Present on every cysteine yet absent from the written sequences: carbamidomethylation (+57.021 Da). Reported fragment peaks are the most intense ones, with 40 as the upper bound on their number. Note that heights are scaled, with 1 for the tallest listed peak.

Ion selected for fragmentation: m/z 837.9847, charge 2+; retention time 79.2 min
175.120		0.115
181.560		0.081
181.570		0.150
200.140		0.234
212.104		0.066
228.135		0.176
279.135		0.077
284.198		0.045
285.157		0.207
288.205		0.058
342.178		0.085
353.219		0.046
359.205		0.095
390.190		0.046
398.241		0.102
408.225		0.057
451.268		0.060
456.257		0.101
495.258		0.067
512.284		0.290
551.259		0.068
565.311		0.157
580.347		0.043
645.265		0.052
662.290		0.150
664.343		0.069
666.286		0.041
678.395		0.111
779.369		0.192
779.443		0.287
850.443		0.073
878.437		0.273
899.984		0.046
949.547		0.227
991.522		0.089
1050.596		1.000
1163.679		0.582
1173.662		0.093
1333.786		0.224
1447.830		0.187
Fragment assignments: 175.120 is y1 +R; 288.205 is y2 +L; 451.268 is y3 +Y; 565.311 is y4 +N; 678.395 is y5 +L; 779.443 is y6 +T; 949.547 is y7 +K[+42.0106]; 1050.596 is y8 +T; 1163.679 is y9 +I; 1333.786 is y10 +K[+42.0106]; 1447.830 is y11 +N; 228.135 is b2 +NL; 342.178 is b3 +N; 512.284 is b4 +K[+42.0106]; 495.258 is b4-NH3; 200.140 is a2; 284.198 is internal K[+42.0106]I; 285.157 is internal NK[+42.0106]; 398.241 is internal LNK[+42.0106]
Suggested sequence: NLNK[+42.0106]ITK[+42.0106]TLNYLR, probability 0.90
Mods: acetylation on K4 and acetylation on K7 | Backbone bonds with an ion: 11 of 12 | Measured neutral mass: 1673.955 Da

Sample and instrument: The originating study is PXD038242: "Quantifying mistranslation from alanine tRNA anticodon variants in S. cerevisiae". In terms of species, the sample is from Saccharomyces cerevisiae. The sample: material: cells; medium: medium lacking leucine and uracil. The digesting enzyme was trypsin. Fragmentation by HCD; spectra measured on Orbitrap Eclipse.